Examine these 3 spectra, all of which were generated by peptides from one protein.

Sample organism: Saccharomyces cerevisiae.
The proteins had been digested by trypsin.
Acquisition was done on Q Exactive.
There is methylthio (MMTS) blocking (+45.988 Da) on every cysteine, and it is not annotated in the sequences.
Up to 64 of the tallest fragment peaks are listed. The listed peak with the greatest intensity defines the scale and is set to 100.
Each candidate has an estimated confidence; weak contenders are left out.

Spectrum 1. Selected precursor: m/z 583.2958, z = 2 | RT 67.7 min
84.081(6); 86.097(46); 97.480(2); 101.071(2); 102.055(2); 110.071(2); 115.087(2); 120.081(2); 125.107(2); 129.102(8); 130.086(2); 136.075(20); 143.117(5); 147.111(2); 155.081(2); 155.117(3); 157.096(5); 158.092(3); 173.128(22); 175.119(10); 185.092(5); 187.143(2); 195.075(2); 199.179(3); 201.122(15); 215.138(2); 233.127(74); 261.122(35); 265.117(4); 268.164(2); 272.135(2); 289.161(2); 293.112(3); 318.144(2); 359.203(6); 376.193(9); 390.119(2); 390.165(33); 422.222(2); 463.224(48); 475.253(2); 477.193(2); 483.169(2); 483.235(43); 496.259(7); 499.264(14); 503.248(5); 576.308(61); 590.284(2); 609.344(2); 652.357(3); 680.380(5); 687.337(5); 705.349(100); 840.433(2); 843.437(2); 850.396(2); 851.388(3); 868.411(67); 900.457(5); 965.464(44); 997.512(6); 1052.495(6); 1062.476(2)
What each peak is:
immonium L/I	86.097
immonium E	102.055
immonium Y	136.075
int SP-CO	157.096
y1-NH3	158.092
a2	173.128
y1	175.119
int SP	185.092
b2	201.122
int PY-CO	233.127
int PY	261.122
int YE-CO	265.117
y2-NH3	272.135
y2	289.161
int YE	293.112
y3	376.193
int PYE	390.165
y4	463.224
int SPYE	477.193
y8(2+)	483.235
int PYEI	503.248
y5	576.308
b5	590.284
y6-H2O	687.337
y6	705.349
y7-H2O	850.396
y7-NH3	851.388
y7	868.411
y8	965.464
y9	1052.495
Ranked matches: {"LSPYEISSNR": "high, 99%"}

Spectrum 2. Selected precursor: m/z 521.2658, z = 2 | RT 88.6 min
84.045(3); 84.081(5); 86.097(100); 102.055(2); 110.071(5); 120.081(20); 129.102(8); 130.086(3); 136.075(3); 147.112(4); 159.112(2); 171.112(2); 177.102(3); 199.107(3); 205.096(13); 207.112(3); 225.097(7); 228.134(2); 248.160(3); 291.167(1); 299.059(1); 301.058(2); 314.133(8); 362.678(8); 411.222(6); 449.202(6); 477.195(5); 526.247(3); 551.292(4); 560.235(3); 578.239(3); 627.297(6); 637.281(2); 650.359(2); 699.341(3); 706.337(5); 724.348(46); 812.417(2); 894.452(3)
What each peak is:
immonium K-NH3	84.081
immonium L/I	86.097
immonium F	120.081
y1-H2O	129.102
y1-NH3	130.086
immonium Y	136.075
y1	147.112
int GI	171.112
a2	177.102
int PT	199.107
b2	205.096
y2	248.160
int PTD	314.133
y6(2+)	362.678
y3	411.222
int PTDY	477.195
y4	526.247
int PTDYT	578.239
y5	627.297
y6-H2O	706.337
y6	724.348
y8	894.452
Ranked matches: {"FGIPTDYTK": "high, 99%"}

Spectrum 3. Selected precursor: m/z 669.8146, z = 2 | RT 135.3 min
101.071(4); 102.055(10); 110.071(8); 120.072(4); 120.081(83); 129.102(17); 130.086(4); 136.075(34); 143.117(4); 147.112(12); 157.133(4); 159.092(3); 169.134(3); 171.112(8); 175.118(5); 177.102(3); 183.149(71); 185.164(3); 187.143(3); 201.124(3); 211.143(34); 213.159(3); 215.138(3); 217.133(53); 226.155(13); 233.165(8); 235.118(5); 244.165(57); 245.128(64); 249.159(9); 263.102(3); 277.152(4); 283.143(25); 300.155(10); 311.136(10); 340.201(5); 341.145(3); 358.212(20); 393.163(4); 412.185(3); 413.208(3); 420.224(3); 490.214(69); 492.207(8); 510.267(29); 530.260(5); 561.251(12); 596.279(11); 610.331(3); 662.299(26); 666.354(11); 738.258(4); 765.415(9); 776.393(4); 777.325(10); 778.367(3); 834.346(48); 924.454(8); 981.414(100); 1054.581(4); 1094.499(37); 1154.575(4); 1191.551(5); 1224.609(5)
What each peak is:
immonium F	120.081
y1-H2O	129.102
y1-NH3	130.086
y1	147.112
int PI-CO	183.149
int PI	211.143
a2	217.133
y2-H2O	226.155
y2	244.165
b2	245.128
b3-H2O	340.201
b3	358.212
y3	393.163
y4	490.214
int PIFGD	530.260
y5	561.251
y11(2+)	596.279
y6	662.299
y7	777.325
b7	778.367
y8	834.346
y9	981.414
y10	1094.499
y11	1191.551
Ranked matches: {"FPIFGDTAPCPK": "high, 99%"}

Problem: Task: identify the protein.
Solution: PH domain-containing protein YHR131C (YHR131C, P38835).

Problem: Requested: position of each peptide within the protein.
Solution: FPIFGDTAPCPK (108-119), LSPYEISSNR (143-152), FGIPTDYTK (260-268).

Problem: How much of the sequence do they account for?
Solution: 31 of 850 residues (4%).